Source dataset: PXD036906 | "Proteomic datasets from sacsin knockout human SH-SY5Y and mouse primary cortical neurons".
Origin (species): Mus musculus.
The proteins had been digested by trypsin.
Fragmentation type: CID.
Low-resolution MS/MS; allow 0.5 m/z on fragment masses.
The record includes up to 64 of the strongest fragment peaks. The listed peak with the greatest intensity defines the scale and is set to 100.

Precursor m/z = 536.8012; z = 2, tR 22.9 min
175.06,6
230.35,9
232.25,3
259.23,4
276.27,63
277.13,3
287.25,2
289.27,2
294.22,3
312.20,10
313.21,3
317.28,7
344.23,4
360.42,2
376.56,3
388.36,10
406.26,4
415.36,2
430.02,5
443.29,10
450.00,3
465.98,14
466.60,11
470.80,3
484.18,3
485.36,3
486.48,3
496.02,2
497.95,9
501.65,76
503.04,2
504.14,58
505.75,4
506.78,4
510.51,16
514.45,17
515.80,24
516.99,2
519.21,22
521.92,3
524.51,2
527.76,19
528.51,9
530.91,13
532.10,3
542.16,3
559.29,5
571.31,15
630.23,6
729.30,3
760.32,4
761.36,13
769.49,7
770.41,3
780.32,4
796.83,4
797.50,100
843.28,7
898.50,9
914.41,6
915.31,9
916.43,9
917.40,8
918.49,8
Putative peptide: (tmt)-GGVAGPETR
Estimated confidence: 0.99
Alternative assignments: none close
Molecular formula: C42[13C]4H78N13[15N]O15
Calculated mass: 1071.5876 Da
Error: +0.3 ppm
Share of listed intensity explained: 36%
Measured neutral mass: 1071.588 Da
Residues the ladder does not order: P6-E7
Fragment annotation:
175.06,6 (y1)
230.35,9 (?)
232.25,3 (?)
259.23,4 (?)
276.27,63 (y2)
277.13,3 (?)
287.25,2 (b1)
289.27,2 (?)
294.22,3 (?)
312.20,10 (?)
313.21,3 (?)
317.28,7 (?)
344.23,4 (b2)
360.42,2 (?)
376.56,3 (?)
388.36,10 (?)
406.26,4 (?)
415.36,2 (a3)
430.02,5 (?)
443.29,10 (b3)
450.00,3 (?)
465.98,14 (?)
466.60,11 (?)
470.80,3 (?)
484.18,3 (?)
485.36,3 (y4-NH3)
486.48,3 (?)
496.02,2 (?)
497.95,9 (?)
501.65,76 (?)
503.04,2 (?)
504.14,58 (?)
505.75,4 (?)
506.78,4 (?)
510.51,16 (?)
514.45,17 (b4)
515.80,24 (?)
516.99,2 (?)
519.21,22 (?)
521.92,3 (?)
524.51,2 (?)
527.76,19 (precursor-H2O++)
528.51,9 (?)
530.91,13 (?)
532.10,3 (?)
542.16,3 (?)
559.29,5 (y5)
571.31,15 (b5)
630.23,6 (?)
729.30,3 (?)
760.32,4 (?)
761.36,13 (?)
769.49,7 (?)
770.41,3 (?)
780.32,4 (?)
796.83,4 (?)
797.50,100 (b7)
843.28,7 (?)
898.50,9 (b8)
914.41,6 (?)
915.31,9 (?)
916.43,9 (?)
917.40,8 (?)
918.49,8 (?)